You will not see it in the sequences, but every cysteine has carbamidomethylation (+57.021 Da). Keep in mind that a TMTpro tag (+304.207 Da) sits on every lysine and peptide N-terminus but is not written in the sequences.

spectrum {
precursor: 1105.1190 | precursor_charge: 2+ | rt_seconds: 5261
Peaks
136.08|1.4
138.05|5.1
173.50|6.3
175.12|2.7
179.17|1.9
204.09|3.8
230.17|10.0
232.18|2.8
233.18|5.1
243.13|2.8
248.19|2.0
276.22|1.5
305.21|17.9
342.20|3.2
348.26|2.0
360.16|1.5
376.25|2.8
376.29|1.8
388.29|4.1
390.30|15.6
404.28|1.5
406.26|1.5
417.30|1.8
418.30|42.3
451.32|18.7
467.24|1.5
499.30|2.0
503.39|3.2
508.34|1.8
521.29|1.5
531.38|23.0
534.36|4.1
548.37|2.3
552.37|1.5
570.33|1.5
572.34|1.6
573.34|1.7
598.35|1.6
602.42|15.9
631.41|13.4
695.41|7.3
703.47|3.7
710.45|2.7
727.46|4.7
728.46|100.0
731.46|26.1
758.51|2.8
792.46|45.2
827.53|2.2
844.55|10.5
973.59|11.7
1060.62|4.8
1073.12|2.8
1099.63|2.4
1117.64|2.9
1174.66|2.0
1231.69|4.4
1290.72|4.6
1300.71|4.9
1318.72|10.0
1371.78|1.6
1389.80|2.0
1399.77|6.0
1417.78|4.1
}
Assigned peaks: 243.13 (int EL) | 305.21 (tag ion) | 390.30 (a1) | 418.30 (b1) | 451.32 (y1) | 503.39 (a2) | 531.38 (b2) | 534.36 (y2-CH4SO) | 598.35 (y2) | 602.42 (b3) | 631.41 (y3-CH4SO) | 695.41 (y3) | 703.47 (a4) | 728.46 (y4-CH4SO) | 731.46 (b4) | 792.46 (y4) | 827.53 (y5-CH4SO) | 844.55 (b5) | 973.59 (b6) | 1060.62 (b7) | 1073.12 (parent-CH4SO++) | 1099.63 (b8-H2O) | 1117.64 (b8) | 1174.66 (b9) | 1231.69 (b10) | 1290.72 (a11) | 1300.71 (b11-H2O) | 1318.72 (b11) | 1389.80 (a12) | 1399.77 (b12-H2O) | 1417.78 (b12)
Best hit: IIAELESGGGSVPPM[Oxidation]K - 99%
Modifications: oxidation on M15; Theoretical neutral mass: 2208.2321 Da; Mass error: -3.9 ppm; Cleavages seen: 15 of 15; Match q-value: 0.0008; Protein's organism: Rattus norvegicus

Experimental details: The biological source of the sample is Rattus norvegicus. Sample conditions: material: whole brain. The sample was digested using trypsin. The fragmentation method was HCD, and the measurements were made on Orbitrap Fusion.